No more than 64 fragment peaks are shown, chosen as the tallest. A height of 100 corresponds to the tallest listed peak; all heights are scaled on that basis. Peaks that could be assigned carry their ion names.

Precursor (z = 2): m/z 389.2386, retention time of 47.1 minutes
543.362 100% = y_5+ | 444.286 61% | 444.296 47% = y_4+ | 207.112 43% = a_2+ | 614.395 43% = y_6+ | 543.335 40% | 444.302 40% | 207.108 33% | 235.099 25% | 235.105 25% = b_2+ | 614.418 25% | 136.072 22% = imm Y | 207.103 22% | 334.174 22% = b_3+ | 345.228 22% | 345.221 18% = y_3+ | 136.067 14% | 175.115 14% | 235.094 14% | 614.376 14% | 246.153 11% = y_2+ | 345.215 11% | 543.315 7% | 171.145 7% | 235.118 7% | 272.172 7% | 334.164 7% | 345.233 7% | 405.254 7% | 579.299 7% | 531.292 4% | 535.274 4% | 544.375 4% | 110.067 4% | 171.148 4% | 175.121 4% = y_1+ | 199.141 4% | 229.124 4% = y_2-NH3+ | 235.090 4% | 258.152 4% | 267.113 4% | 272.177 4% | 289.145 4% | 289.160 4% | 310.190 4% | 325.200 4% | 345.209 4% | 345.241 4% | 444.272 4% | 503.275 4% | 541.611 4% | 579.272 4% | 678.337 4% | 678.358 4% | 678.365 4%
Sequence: YAVVVAR
ID confidence: almost certain
Modifications: none
Precursor error: +10.5 ppm
Matched intensity: 41%
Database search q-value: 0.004
Source protein: 6,7-dimethyl-8-ribityllumazine synthase (CHLRE_02g088850v5, A8I8Z1)
Protein positions: 78-84
Organism: Chlamydomonas reinhardtii
Observed mass: 776.463 Da
Residues the ladder does not order: none

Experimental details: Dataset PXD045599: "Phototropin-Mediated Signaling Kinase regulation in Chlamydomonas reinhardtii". organism=Chlamydomonas reinhardtii. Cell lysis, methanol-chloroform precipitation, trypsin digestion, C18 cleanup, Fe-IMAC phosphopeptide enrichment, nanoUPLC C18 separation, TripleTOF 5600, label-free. The sample was digested using trypsin. The instrument in this experiment was TripleTOF 5600.